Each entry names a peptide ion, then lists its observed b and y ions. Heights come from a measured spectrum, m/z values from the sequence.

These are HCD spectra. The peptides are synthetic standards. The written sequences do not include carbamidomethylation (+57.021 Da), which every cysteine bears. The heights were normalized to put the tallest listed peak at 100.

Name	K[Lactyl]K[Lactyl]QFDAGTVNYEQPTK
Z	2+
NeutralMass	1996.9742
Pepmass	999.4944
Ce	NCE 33
[147.113,17] = y1
[248.160,10] = y2
[345.213,71] = y3
[401.239,100] = b2
[473.272,15] = y4
[529.298,53] = b3
[602.314,14] = y5
[676.366,4] = b4
[765.378,15] = y6
[791.393,12] = b5
[879.421,33] = y7
[919.452,8] = b7
[978.489,16] = y8
[1079.537,11] = y9
[1136.558,47] = y10
[1207.595,43] = y11
[1322.622,37] = y12
[1469.691,39] = y13
[1597.749,31] = y14
[1797.865,6] = y15

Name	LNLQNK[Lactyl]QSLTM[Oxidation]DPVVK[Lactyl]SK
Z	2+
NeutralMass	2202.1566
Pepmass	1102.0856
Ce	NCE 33
[147.113,10] = y1
[228.134,64] = b2
[234.145,35] = y2
[341.218,22] = b3
[434.261,85] = y3
[469.277,8] = b4
[533.329,41] = y4
[556.309,8] = b9^2
[583.320,15] = b5
[729.451,100] = y6
[783.436,16] = b6
[844.477,20] = y7
[911.495,7] = b7
[991.513,15] = y8
[1092.561,26] = y9
[1205.645,7] = y10
[1292.677,38] = y11
[1420.735,15] = y12
[1734.894,6] = y14

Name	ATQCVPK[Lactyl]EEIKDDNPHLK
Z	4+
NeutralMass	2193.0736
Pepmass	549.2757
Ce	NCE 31
[147.113,32] = y1
[173.092,26] = b2
[247.658,4] = y4^2
[260.197,14] = y2
[301.151,6] = b3
[304.679,2] = y5^2
[362.193,1] = y6^2
[397.256,9] = y3
[419.706,1] = y7^2
[446.561,1] = y11^3
[483.754,3] = y8^2
[493.734,3] = b8^2
[494.309,21] = y4
[545.618,89] = y13^3
[578.640,10] = y14^3
[604.817,14] = y10^2
[608.352,10] = y5
[614.798,5] = b10^2
[645.635,6] = b16^3
[669.338,51] = y11^2
[678.845,1] = b11^2
[708.353,13] = y17^3
[723.378,12] = y6
[769.396,5] = y12^2
[793.872,3] = b13^2
[817.923,100] = y13^2
[838.405,9] = y7
[857.419,8] = b7
[867.457,10] = y14^2
[947.472,2] = y15^2
[966.500,3] = y8
[1079.584,1] = y9
[1208.627,1] = y10
[1337.670,1] = y11

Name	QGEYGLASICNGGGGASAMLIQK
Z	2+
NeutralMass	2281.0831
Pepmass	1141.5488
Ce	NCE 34
[147.113,52] = y1
[275.171,43] = y2
[315.130,100] = b3
[388.255,43] = y3
[501.340,53] = y4
[648.299,31] = b6
[790.449,28] = y7
[1089.572,50] = y12

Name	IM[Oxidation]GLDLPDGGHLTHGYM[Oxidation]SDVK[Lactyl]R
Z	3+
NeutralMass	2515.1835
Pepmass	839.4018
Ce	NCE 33
[175.119,18] = y1
[261.127,60] = b2
[318.148,50] = b3
[375.235,4] = y2
[431.232,6] = b4
[474.303,31] = y3
[546.259,23] = b5
[589.330,5] = y4
[590.774,6] = y9^2
[641.298,3] = y10^2
[659.343,3] = b6
[676.362,9] = y5
[697.840,2] = y11^2
[766.370,9] = y12^2
[794.880,5] = y13^2
[823.391,43] = y14^2
[823.398,43] = y6
[880.905,7] = y15^2
[920.921,14] = b17^2
[929.431,100] = y16^2
[985.973,30] = y17^2
[986.461,37] = y7
[1043.483,58] = y8
[1043.487,58] = y18^2
[1100.029,4] = y19^2
[1128.539,36] = y20^2
[1180.542,17] = y9
[1202.057,2] = y21^2
[1281.589,21] = y10
[1394.673,9] = y11
[1531.732,2] = y12
[1645.775,2] = y14
[1760.802,1] = y15
[1857.855,2] = y16

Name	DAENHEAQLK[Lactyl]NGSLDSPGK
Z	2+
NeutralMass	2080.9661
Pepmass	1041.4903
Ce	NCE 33
[147.113,11] = y1
[187.071,9] = b2
[204.134,21] = y2
[301.187,100] = y3
[388.219,68] = y4
[503.246,17] = y5
[567.216,25] = b5
[616.330,9] = y6
[690.313,4] = b12^2
[696.258,38] = b6
[703.362,6] = y7
[760.384,19] = y8
[767.295,25] = b7
[826.916,7] = y15^2
[874.427,20] = y9
[895.354,32] = b8
[1008.438,24] = b9
[1074.543,20] = y10
[1187.627,9] = y11
[1208.554,22] = b10
[1315.685,6] = y12
[1322.597,4] = b11
[1386.722,21] = y13
[1515.765,10] = y14
[1694.762,8] = b15

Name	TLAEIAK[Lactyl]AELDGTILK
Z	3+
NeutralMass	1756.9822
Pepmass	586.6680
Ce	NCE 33
[147.113,14] = y1
[187.144,100] = y3^2
[215.139,40] = b2
[260.197,20] = y2
[286.176,16] = b3
[373.281,10] = y3
[380.234,2] = y7^2
[400.232,7] = b7^2
[415.219,25] = b4
[474.329,4] = y4
[500.271,6] = b9^2
[528.303,14] = b5
[531.350,38] = y5
[580.332,4] = y10^2
[599.340,15] = b6
[646.377,53] = y6
[759.461,45] = y7
[799.456,8] = b7
[870.493,14] = b8
[888.504,41] = y8
[959.541,62] = y9
[1159.657,13] = y10
[1230.694,9] = y11

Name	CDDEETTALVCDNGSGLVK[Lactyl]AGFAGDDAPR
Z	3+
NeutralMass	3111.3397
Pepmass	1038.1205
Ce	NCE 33
[175.119,35] = y1
[272.172,29] = y2
[343.209,100] = y3
[351.164,10] = y7^2
[458.236,61] = y4
[630.284,38] = y6
[701.321,29] = y7
[848.390,25] = y8
[852.421,19] = y17^2
[905.411,81] = y9
[976.448,52] = y10

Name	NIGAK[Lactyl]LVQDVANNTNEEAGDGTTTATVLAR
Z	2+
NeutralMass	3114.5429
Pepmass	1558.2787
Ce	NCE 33
[175.119,28] = y1
[228.134,29] = b2
[246.156,26] = y2
[285.156,18] = b3
[356.193,24] = b4
[359.240,46] = y3
[458.309,23] = y4
[556.309,49] = b5
[559.356,37] = y5
[630.393,27] = y6
[669.393,41] = b6
[731.441,25] = y7
[768.461,30] = b7
[832.489,26] = y8
[896.520,7] = b8
[933.536,10] = y9
[977.479,3] = b18^2
[990.558,100] = y10
[1011.547,16] = b9
[1105.585,16] = y11
[1110.615,10] = b10
[1162.606,57] = y12
[1181.652,3] = b11
[1233.643,53] = y13
[1295.695,3] = b12
[1362.686,25] = y14
[1491.729,14] = y15
[1605.771,19] = y16
[1706.819,18] = y17
[1820.862,13] = y18
[1934.905,14] = y19